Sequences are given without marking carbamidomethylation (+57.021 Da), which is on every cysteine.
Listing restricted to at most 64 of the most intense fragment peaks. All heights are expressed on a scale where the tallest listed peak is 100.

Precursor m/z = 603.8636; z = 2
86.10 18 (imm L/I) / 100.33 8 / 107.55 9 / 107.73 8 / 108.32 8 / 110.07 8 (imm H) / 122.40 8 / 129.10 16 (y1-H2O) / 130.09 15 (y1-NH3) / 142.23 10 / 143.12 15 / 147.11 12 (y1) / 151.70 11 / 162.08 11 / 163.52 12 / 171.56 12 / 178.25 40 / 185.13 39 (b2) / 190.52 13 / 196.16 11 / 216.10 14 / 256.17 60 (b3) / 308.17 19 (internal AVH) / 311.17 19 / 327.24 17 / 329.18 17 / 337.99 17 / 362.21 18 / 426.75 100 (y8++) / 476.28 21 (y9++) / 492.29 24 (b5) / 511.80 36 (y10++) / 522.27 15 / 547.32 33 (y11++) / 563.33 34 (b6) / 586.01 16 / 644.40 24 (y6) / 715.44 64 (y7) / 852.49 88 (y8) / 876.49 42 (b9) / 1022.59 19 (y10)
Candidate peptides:
  LAAVHAIAELAK | very strong
Modifications: none | Calculated monoisotopic mass: 1205.7132 Da | Precursor error: -0.5 ppm | Cleavages seen: 8 of 11 | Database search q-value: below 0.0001 | Observed mass: 1205.713 Da | Stretches of unproven order: I7-E9, L10-A11

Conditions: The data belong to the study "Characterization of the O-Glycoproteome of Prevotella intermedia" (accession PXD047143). Derived from Prevotella intermedia ATCC 25611 = DSM 20706. Sample conditions: strain: ATCC 25611. Protein digestion was performed with trypsin. Instrument = Orbitrap Fusion Lumos.